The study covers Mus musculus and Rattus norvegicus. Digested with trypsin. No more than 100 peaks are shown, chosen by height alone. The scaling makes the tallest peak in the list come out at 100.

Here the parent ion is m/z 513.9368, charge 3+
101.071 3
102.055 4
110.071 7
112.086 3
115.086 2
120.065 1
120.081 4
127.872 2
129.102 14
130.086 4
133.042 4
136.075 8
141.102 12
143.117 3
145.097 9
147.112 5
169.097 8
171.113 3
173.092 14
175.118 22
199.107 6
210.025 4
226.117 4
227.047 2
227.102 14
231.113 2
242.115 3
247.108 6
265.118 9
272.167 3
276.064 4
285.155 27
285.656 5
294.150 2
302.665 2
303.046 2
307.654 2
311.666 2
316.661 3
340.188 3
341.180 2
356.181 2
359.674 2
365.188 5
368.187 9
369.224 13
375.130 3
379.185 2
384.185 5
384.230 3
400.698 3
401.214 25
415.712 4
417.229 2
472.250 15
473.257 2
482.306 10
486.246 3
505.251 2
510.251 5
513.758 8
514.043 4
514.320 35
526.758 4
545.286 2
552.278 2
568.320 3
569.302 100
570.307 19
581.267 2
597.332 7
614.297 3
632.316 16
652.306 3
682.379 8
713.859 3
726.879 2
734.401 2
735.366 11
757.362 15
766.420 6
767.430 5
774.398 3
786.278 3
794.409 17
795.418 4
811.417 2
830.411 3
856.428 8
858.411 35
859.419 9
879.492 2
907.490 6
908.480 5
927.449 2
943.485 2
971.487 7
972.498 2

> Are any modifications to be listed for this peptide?
Yes, namely oxidation on M3.

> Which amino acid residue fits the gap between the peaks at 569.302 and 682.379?
The separation is 113.077, consistent with leucine or isoleucine (L/I) at residue mass 113.084.

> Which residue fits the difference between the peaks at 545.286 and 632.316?
The gap comes to 87.030. The residue that fits is serine (S), residue mass 87.032.

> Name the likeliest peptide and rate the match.
LRM[Oxidation]QSPELPAPER 0.99

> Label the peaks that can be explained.
* 101.071 = Q immonium
* 102.055 = E immonium
* 112.086 = R-NH3 immonium
* 141.102 = int. PA-CO
* 169.097 = int. PA
* 175.118 = y1
* 199.107 = int. PE-CO
* 227.102 = int. PE
* 285.155 = y5²⁺
* 285.656 = y5²⁺+i
* 307.654 = b5-H2O²⁺
* 316.661 = b5²⁺
* 340.188 = int. PEL
* 356.181 = b6-H2O²⁺
* 365.188 = b6²⁺
* 384.185 = y3-NH3
* 401.214 = y3
* 417.229 = b3
* 472.250 = y4
* 473.257 = y4+i
* 486.246 = b8²⁺
* 545.286 = b4
* 552.278 = y5-NH3
* 568.320 = b5-CH4SO
* 569.302 = y5
* 570.307 = y5+i
* 632.316 = b5
* 682.379 = y6
* 713.859 = y12²⁺
* 794.409 = b7-CH4SO
* 795.418 = b7-CH4SO+i
* 830.411 = a7
* 858.411 = b7
* 859.419 = b7+i
* 907.490 = b8-CH4SO
* 908.480 = y8
* 971.487 = b8
* 972.498 = b8+i
Apparently also in the isolation window: TAVC[Carbamidomethyl]DIPPR, 2+, precursor 514.76. Ions: b2 173.092, y2 272.167, y3 369.224, y4 482.306, y5 597.332, b7 757.362, y7 856.428